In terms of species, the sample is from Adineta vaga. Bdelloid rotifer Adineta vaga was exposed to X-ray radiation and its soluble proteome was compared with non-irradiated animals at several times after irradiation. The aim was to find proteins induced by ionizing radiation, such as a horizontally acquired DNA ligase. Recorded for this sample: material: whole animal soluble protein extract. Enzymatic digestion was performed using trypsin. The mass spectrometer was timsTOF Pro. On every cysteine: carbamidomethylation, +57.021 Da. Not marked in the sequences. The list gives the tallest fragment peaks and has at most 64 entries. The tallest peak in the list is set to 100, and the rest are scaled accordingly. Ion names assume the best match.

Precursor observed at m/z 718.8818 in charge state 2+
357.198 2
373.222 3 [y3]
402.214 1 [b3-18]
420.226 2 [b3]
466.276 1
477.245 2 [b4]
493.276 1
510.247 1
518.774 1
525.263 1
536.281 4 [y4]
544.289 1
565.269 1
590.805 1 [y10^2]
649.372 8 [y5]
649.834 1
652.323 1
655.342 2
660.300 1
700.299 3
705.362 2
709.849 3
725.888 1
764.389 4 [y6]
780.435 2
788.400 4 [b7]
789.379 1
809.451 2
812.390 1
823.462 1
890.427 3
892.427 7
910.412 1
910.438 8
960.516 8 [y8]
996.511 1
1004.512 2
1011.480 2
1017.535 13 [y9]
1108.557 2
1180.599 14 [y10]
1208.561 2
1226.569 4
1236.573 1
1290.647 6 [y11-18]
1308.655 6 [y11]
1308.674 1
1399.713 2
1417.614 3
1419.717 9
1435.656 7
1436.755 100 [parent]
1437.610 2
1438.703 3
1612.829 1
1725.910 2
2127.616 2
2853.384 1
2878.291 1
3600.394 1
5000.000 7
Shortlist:
1) KQYGPVDLYPTR (0.99)
PTMs: none; Formula: C66H101N17O19; Monoisotopic mass: 1435.7460 Da; Mass error: +2.1 ppm; Matched intensity: 62%; Bonds covered: 8 of 11; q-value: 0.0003; Neutral mass: 1435.749 Da; Order taken from the database: P5-V6, P10-R12